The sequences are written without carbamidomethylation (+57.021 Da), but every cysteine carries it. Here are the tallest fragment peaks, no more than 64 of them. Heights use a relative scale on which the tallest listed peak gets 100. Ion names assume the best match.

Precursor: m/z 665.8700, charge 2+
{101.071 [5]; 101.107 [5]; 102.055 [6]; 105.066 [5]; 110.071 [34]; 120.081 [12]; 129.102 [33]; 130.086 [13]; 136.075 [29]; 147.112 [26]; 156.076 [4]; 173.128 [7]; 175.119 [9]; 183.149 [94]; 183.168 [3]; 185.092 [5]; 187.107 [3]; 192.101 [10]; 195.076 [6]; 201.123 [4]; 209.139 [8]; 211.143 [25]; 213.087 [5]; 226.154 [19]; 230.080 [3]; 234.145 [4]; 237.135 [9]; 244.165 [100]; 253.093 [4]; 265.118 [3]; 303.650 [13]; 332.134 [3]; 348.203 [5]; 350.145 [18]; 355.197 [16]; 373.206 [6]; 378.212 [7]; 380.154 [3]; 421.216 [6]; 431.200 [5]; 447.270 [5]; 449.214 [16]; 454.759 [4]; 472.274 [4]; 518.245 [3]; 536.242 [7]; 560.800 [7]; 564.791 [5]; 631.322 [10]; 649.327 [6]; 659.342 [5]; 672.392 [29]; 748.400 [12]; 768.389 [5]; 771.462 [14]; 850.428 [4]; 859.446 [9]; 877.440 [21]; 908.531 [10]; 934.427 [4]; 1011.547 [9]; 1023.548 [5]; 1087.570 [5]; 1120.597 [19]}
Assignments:
y1 +K 147.112
y2 +P 244.165
y3 +E 373.206
y4 +V 472.274
y6 +SI 672.392
y7 +V 771.462
y8 +H 908.531
y8 2+ 454.759
y9 +D 1023.548
y10 +P 1120.597
y10 2+ 560.800
b2 +PL 211.143
b6 659.342
b10 1087.570
y1-H2O 129.102
y1-NH3 130.086
y2-H2O 226.154
y3-H2O 355.197
a2 183.149
internal-SI-CO 173.128
internal-PD-CO 185.092
internal-VS 187.107
internal-SI 201.123
internal-HV-CO 209.139
internal-PD 213.087
internal-HV 237.135
internal-DH 253.093
internal-PDH 350.145
internal-PDHV 449.214
internal-PDHVS 536.242
internal-PDHVSI 649.327
K immonium 101.107
E immonium 102.055
H immonium 110.071
Putative IDs:
* PLPDHVSIVEPK | 99%
Modified residues: none
Elemental formula: C61H99N15O18
Theoretical neutral mass: 1329.7293 Da
Mass error: -2.9 ppm
Matched intensity: 72%
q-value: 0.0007
Protein: Small ribosomal subunit protein uS3 (RPS3, P23396)
Protein's organism: Homo sapiens
Neutral mass: 1329.725 Da
Stretches of unproven order: P1-L2, S7-I8

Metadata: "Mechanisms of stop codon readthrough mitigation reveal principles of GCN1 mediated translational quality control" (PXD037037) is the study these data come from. Organisms in this study: Caenorhabditis elegans and Homo sapiens. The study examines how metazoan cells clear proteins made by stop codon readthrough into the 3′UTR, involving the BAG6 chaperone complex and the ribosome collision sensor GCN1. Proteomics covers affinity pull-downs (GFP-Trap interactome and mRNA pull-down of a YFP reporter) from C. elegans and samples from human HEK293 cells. Proteolytic enzyme: trypsin. Instrument = Q Exactive HF; fragmentation = HCD.